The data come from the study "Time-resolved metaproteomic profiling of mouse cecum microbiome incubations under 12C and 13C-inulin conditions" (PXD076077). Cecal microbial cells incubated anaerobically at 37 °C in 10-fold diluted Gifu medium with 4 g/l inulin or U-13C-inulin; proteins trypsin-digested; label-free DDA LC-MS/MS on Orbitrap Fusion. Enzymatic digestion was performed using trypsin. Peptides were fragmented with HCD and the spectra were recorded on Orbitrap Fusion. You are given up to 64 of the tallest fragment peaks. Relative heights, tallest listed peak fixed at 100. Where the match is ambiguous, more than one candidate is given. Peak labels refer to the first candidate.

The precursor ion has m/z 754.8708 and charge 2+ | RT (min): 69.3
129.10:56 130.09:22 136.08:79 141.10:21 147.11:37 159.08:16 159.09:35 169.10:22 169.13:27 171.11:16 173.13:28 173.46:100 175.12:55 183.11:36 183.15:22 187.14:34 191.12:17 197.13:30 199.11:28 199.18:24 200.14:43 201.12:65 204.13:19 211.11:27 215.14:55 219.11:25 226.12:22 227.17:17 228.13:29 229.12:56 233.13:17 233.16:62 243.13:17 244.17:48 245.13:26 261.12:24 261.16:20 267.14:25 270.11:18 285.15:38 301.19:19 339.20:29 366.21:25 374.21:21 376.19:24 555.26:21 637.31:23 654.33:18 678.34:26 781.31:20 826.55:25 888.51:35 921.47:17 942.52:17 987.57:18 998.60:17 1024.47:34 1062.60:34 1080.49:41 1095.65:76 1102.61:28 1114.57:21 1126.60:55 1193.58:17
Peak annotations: 175.12 = y1, 678.34 = y5, 1080.49 = y8, 1193.58 = y9, 169.10 = b2, 141.10 = a2, 136.08 = imm(Y), 159.09 = imm(W)
Peptide call: APFIC[+57.0215]IEPWYGR
Match confidence: strong, 90%
Modifications: carbamidomethylation on C5 | Elemental formula: C72H101N17O17S | Mass error: -0.8 ppm | Intensity explained: 15% | Bond coverage: 5 of 11 | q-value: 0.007 | Measured neutral mass: 1507.727 Da | Stretches of unproven order: A1-P2, C5-E7, P8-G11
Likely co-fragmented peptide: QVGVPYIVVFM[+15.9949]NK, 2+, precursor 755.41. Ions: 147.11 = y1, 228.13 = b2, 261.16 = y2, 285.15 = b3, 555.26 = y4, 654.33 = y5, 1126.60 = y9